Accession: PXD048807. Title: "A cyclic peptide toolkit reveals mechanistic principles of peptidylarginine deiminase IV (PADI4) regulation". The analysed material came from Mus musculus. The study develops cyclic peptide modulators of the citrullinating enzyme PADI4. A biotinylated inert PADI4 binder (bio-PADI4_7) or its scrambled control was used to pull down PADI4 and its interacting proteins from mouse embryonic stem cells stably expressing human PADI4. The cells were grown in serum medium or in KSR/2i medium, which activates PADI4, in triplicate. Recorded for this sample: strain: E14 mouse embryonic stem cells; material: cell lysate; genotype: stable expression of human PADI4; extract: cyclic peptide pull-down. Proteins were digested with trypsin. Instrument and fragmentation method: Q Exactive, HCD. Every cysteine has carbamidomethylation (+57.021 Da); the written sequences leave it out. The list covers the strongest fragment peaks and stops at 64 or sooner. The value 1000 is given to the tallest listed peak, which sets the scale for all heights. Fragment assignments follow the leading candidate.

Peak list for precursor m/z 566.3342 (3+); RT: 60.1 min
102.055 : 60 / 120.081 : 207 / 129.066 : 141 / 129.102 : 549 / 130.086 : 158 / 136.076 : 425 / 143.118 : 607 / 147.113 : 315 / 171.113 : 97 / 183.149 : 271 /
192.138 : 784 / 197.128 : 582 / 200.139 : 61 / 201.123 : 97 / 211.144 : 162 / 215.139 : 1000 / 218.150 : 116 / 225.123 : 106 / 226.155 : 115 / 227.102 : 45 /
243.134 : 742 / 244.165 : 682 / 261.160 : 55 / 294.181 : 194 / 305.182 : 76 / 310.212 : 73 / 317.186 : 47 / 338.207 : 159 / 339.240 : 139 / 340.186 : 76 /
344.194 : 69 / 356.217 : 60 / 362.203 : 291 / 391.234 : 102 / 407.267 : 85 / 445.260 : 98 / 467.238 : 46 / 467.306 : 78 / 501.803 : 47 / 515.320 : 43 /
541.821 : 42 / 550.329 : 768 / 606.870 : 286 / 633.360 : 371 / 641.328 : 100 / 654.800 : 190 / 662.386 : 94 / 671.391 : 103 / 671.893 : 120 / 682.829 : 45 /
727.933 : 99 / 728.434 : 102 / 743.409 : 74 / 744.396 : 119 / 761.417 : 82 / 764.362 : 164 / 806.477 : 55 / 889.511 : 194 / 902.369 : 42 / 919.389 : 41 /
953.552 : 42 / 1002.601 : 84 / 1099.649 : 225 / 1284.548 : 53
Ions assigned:
- y1 +K, 147.113
- y2 +F, 294.181
- y3 +L, 407.267
- y5 +PE, 633.360
- y5^2, 317.186
- y6 +Q, 761.417
- y7 +K, 889.511
- y7^2, 445.260
- y8 +L, 1002.601
- y8^2, 501.803
- y9 +P, 1099.649
- y9^2, 550.329
- y10^2 +L, 606.870
- y11^2 +E, 671.391
- y12^2 +I, 727.933
- b2 +EI, 243.134
- b3 +I, 356.217
- y1-H2O, 129.102
- y1-NH3, 130.086
- y6-H2O, 743.409
- y6-NH3, 744.396
- y11-H2O^2, 662.386
- b2-H2O, 225.123
- b3-H2O, 338.207
- a1, 102.055
- a2, 215.139
- int. LP-CO, 183.149
- int. LP, 211.144
- int. PE, 227.102
- int. LF, 261.160
- int. PLK, 339.240
- int. ELP, 340.186
- immonium F, 120.081
- y11^2 M+1, 671.893
- y12^2 M+1, 728.434
Best match: EIIELPLKQPELFK
Chance of being right: 99%
Calculated mass: 1695.9811 Da; Error: -0.2 ppm; Matched intensity: 58%; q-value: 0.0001; Protein's organism: Mus musculus